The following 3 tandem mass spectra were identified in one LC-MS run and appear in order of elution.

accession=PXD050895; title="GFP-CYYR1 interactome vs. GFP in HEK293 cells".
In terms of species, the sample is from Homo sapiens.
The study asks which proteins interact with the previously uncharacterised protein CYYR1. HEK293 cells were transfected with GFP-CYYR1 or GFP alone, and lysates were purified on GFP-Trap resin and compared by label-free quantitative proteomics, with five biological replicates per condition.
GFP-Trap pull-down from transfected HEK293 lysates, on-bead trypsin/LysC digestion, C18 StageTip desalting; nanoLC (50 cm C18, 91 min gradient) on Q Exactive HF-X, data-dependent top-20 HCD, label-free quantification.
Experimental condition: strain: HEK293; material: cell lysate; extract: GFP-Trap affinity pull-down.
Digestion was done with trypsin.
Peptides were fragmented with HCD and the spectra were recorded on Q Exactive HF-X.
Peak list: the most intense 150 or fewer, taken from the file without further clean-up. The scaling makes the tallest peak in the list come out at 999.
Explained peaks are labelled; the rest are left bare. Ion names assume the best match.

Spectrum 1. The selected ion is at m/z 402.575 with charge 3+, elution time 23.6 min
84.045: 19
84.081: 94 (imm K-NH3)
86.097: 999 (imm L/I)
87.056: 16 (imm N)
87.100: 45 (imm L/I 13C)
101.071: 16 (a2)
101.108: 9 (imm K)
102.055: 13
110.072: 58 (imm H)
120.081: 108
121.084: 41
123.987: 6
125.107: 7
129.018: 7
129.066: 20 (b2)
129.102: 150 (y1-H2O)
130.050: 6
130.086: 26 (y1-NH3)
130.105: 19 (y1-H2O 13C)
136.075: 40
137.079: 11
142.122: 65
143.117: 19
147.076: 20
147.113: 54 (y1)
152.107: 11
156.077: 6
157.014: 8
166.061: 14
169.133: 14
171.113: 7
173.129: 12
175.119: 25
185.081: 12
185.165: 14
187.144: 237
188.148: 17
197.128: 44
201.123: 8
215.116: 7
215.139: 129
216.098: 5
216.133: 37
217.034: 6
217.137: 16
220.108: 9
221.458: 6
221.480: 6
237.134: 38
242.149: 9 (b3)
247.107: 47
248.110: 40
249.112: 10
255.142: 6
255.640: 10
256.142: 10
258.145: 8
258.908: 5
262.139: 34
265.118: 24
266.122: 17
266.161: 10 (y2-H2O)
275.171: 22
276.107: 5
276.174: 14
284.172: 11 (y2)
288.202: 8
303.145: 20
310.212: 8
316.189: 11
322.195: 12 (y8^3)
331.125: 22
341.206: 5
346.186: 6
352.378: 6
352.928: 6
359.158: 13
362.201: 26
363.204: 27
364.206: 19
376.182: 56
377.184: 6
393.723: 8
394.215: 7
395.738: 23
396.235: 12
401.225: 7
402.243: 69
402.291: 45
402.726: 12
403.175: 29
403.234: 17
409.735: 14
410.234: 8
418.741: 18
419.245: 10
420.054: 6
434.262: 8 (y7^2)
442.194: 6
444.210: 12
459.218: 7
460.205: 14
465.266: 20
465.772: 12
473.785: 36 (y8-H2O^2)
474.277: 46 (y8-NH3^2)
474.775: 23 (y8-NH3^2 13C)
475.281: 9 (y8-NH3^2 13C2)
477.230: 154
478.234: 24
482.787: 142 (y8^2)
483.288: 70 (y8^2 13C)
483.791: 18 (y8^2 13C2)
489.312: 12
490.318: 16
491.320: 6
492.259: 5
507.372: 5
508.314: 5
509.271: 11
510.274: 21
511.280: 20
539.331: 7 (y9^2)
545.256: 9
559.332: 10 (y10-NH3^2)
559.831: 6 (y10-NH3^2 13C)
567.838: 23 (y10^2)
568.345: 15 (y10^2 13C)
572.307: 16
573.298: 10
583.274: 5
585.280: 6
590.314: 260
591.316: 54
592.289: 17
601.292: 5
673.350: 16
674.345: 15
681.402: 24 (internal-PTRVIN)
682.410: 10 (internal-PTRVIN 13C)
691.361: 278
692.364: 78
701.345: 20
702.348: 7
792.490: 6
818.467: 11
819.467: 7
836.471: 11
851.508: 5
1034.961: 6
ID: AGIPTRVINHK
Conf.: 99%
Modified residues: none; Bonds covered: 6 of 10; Species: Homo sapiens; Neutral mass: 1204.703 Da
Probable co-eluting peptide: ITITNDK/2 at m/z 402.73, with b2 215.139, y2 262.139, y3 376.182, y4 477.230, y5 590.314, y6 691.361

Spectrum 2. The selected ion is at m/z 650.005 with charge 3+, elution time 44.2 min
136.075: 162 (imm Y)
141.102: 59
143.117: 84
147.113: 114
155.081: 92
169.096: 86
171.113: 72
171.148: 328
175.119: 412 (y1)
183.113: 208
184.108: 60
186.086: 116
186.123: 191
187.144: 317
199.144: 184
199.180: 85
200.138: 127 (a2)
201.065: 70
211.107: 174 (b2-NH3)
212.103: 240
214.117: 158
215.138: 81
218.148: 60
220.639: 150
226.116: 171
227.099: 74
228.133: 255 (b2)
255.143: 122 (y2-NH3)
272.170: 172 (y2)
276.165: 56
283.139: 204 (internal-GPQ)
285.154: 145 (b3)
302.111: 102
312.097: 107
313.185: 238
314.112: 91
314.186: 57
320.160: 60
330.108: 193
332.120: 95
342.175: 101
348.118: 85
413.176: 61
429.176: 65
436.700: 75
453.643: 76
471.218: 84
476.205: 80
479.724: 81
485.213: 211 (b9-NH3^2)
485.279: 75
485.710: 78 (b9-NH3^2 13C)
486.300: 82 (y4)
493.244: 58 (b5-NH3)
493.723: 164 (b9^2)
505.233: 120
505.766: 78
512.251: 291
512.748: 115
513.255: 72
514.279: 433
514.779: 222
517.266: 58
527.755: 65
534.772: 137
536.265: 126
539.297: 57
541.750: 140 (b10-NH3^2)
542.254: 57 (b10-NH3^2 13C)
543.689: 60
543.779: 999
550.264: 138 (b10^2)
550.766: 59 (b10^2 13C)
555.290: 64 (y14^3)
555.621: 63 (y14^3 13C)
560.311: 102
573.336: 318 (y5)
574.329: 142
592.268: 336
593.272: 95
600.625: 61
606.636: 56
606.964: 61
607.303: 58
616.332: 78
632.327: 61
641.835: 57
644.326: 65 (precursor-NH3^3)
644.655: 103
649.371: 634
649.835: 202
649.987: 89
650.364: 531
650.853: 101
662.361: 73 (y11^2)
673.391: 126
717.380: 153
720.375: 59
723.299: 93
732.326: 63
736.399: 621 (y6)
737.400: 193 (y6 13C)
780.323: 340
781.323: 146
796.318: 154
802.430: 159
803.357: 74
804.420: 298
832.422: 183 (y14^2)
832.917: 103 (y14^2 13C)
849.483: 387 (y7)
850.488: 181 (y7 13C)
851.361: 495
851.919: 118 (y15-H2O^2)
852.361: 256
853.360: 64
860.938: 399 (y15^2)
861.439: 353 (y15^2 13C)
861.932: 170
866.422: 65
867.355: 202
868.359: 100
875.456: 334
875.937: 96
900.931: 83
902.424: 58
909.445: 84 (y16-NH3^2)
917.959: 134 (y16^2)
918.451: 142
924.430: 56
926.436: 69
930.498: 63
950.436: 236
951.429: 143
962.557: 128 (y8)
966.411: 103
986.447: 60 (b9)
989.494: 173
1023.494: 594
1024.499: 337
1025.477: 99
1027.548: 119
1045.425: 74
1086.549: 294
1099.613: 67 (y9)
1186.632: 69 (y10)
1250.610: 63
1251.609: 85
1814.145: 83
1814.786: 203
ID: LNGPQDHSHLLYSTIPR
Conf.: 99%
Modified residues: none; Bonds covered: 13 of 16; Species: Homo sapiens; Neutral mass: 1946.993 Da
Probable co-eluting peptide: TLPNASTVDNIR/2 at m/z 650.85, with b2 215.138, y4 517.266, y6 717.380, y7 804.420, y8 875.456, y9 989.494, y10 1086.549

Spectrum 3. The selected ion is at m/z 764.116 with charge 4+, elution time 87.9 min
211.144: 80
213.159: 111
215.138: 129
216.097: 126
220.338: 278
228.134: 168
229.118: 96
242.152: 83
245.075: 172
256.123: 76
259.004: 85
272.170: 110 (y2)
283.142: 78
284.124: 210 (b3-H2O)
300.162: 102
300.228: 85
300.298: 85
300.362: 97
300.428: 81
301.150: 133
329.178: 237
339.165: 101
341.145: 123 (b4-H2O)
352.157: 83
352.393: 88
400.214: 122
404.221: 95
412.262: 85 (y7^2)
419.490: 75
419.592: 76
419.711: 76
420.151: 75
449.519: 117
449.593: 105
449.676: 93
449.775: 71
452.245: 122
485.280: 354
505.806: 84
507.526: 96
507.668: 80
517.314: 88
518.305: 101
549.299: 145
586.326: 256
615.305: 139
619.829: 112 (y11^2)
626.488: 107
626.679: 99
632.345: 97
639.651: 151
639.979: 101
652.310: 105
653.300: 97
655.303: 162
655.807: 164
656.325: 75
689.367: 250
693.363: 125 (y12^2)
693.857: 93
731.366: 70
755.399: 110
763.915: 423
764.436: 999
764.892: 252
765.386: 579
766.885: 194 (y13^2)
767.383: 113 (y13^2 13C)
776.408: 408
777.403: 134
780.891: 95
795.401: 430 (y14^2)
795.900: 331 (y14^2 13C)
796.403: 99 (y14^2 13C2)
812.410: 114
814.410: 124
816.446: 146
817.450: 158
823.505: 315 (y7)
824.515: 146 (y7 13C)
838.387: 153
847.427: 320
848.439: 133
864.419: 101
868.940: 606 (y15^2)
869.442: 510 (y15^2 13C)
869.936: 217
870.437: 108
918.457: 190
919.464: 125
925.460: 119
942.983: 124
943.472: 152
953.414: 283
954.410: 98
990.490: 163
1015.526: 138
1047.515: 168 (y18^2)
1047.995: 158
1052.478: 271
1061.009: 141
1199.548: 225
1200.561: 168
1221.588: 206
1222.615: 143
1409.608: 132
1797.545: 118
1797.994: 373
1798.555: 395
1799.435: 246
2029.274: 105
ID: [Acetyl]-ASTGSQASDIDEIFGFFNDGEPPTKKPR
Conf.: 90%
Modified residues: acetylation on the N-terminus; Bonds covered: 8 of 27; Species: Homo sapiens; Neutral mass: 3052.435 Da